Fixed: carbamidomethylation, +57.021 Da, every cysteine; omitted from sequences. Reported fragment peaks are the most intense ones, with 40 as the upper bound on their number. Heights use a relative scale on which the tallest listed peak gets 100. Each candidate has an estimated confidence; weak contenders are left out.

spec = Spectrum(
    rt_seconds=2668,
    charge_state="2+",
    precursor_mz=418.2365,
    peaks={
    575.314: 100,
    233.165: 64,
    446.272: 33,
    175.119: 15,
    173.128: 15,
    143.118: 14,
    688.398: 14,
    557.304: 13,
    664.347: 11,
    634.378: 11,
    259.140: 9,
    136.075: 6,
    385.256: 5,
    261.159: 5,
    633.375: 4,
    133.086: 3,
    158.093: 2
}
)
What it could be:
* FLEKGNK 0.90
Modified residues: none
Bonds covered: 4 of 6
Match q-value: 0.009
Observed mass: 834.458 Da
Stretches of unproven order: K4-G5, N6-K7
Fragment ions: 233.165 a2, 261.159 b2, 446.272 y4, 557.304 b5-H2O, 575.314 b5, 688.398 y6

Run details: The sample: organism: Homo sapiens (ancient); material: dental calculus; extract: demineralized, SP3 protein extraction. The digesting enzyme was trypsin. The mass spectrometer used for acquisition was Q Exactive.